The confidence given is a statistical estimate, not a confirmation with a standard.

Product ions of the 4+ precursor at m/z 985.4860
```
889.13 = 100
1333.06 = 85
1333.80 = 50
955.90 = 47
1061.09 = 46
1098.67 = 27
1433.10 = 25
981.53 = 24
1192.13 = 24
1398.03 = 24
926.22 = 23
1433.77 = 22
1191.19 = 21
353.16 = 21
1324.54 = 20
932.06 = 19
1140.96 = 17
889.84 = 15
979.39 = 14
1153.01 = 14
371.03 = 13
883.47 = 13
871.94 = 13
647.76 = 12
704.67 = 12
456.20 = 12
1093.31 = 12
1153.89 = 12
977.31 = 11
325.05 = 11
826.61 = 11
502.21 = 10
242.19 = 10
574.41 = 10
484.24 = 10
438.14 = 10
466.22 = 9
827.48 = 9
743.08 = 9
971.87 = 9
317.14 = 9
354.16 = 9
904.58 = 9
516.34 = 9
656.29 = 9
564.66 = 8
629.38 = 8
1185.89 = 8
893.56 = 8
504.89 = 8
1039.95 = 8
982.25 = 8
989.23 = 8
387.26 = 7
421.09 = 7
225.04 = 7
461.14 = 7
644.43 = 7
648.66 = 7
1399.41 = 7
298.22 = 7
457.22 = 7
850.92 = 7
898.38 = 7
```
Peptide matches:
#1 ELGALYIDTVAEPWTGFYFDKDLSQADRTNYALR, 0.90
Mods: none; Formula: C180H264N44O56; Share of listed intensity explained: 39%; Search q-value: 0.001; Neutral mass: 3937.915 Da
Fragment matches: y7 893.56, y8++ 504.89, y12++ 704.67, y19++ 1140.96, y20++ 1191.19, y22++ 1333.06, y22+++ 889.13, y23+++ 932.06, y24++ 1433.10, y24+++ 955.90, b4 371.03, b5 484.24, b2-H2O 225.04, b4-H2O 353.16, b5-H2O 466.22, b6-H2O 629.38

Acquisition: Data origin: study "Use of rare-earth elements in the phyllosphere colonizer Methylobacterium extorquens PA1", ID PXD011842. Material from Methylorubrum extorquens PA1 was analysed. The sample: strain: PA1; material: bacterial cells. The digest was prepared with trypsin. Acquisition details: instrument Orbitrap Fusion, fragmentation HCD. Fragments were measured at unit resolution, so match them within 0.5 m/z.